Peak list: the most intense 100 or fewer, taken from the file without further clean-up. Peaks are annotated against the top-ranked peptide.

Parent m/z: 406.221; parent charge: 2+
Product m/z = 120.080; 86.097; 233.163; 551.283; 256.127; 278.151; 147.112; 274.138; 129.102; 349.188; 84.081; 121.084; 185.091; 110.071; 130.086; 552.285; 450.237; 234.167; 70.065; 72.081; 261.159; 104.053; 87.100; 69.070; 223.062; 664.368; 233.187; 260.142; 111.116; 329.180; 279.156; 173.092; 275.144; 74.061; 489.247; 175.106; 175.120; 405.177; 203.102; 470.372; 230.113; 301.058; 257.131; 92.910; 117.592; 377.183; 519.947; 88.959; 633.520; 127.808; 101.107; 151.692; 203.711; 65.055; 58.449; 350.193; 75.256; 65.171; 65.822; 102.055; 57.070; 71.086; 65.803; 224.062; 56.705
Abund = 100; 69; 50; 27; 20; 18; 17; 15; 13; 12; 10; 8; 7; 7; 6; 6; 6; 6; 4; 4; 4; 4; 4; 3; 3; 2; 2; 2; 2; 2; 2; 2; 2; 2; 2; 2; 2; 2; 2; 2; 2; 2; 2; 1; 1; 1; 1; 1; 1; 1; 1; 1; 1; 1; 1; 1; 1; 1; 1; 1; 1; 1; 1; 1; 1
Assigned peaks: 147.112 y1, 278.151 y2, 349.188 y3, 450.237 y4, 551.283 y5, 664.368 y6, 261.159 b2, 129.102 y1-H2O, 130.086 y1-NH3, 260.142 y2-H2O, 233.163 a2, 173.092 int(TA), 175.106 int(TT-CO), 185.091 int(TT-H2O), 203.102 int(TT), 256.127 int(TTA-H2O), 274.138 int(TTA), 405.177 int(TTAM), 74.061 Imm-T, 84.081 Imm-K-NH3, 86.097 Imm-L/I, 101.107 Imm-K, 104.053 Imm-M, 120.080 Imm-F, 87.100 Imm-L/I 13C, 121.084 Imm-F 13C, 234.167 a2 13C, 257.131 int(TTA-H2O) 13C, 275.144 int(TTA) 13C, 279.156 y2 13C, 350.193 y3 13C, 552.285 y5 13C
Candidate: FITTAMK
Match confidence: 99%
Explained intensity: 88% | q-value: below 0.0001

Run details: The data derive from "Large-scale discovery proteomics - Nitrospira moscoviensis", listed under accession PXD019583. Sampled organism(s): Nitrospira moscoviensis. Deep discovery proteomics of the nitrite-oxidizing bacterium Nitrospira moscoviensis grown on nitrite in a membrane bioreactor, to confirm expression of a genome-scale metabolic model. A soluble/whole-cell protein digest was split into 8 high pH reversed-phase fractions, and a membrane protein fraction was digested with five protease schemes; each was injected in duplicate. Experimental condition: run type: fraction series; strain: M-1; genome: NZ_CP011801.1; material: cells; medium: NOB mineral salts medium with nitrite; setting: membrane bioreactor, steady state; extract: soluble protein fraction, high pH reversed-phase fractionated; fraction: high pH fraction 6. The proteins underwent trypsin digestion. Measured on Q Exactive.